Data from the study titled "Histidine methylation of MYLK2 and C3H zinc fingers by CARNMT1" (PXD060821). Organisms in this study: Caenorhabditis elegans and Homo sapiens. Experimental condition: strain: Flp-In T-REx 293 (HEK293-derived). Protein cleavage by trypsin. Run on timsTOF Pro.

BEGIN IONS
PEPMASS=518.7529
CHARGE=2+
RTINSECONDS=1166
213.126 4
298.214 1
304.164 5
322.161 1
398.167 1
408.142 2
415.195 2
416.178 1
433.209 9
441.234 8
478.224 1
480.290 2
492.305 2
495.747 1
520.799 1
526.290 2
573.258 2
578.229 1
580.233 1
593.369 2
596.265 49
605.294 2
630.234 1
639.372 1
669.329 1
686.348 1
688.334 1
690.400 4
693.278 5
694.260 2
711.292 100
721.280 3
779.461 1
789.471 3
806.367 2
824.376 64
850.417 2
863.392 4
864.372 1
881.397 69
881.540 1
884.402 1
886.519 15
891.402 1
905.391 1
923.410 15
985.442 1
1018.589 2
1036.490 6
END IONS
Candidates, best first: {"[+42.0106]-LGLDYEER": "85%"}
Precursor error: +3.8 ppm; Cleavages seen: 6 of 7; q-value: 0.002; Organism: Homo sapiens; Observed mass: 1035.491 Da; Residues whose order the peaks leave open: E7-R8
Assigned peaks: y5 (711.292) | y7 (881.397) | y6 (824.376) | y4 (596.265) | y3 (433.209) | b4 (441.234) | parent (1036.490) | y2 (304.164) | y5-H2O (693.278) | y7-H2O (863.392) | b2 (213.126) | y3-H2O (415.195) | y5-NH3 (694.260) | y6-H2O (806.367) | int DYE (408.142) | y7-NH3 (864.372) | y3-NH3 (416.178) | a3 (298.214)